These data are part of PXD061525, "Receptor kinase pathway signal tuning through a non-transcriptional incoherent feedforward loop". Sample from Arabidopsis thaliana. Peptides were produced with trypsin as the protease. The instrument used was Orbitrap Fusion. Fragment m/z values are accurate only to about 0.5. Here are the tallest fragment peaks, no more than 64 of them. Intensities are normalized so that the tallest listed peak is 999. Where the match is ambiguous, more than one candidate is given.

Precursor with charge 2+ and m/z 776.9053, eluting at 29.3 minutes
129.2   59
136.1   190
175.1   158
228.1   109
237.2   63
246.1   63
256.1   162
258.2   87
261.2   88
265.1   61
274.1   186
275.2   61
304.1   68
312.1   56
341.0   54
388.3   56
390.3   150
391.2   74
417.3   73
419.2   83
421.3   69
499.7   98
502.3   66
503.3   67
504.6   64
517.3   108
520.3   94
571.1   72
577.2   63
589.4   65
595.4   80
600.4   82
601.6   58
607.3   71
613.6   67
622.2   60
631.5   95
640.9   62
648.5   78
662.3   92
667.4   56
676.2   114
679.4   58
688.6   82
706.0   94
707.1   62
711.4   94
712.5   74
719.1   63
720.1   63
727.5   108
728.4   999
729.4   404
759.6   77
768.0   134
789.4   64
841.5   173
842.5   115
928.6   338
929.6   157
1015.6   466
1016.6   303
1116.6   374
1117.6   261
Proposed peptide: DGTYTSSLPTINKR
Match confidence: confident, 99%
Chemical formula: C66H109N19O24 | Calculated monoisotopic mass: 1551.7893 Da | Precursor error: +4.4 ppm | Share of listed intensity explained: 62% | Backbone bonds with an ion: 8 of 13 | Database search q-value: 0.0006 | Order taken from the database: D1-T3, P9-I11, N12-K13
Annotated peaks: 136.1 imm(Y), 175.1 y1+, 246.1 a3+, 256.1 b3-H2O+, 274.1 b3+, 417.3 y3+, 419.2 b4-H2O+, 421.3 y7++, 520.3 b5-H2O+, 607.3 b6-H2O+, 631.5 y5+ or y11-H2O++, 711.4 y6-NH3+, 728.4 y6+, 729.4 y6+ isotope, 768.0 p-H2O++, 841.5 y7+, 842.5 y7+ isotope, 928.6 y8+, 929.6 y8+ isotope, 1015.6 y9+, 1016.6 y9+ isotope, 1116.6 y10+, 1117.6 y10+ isotope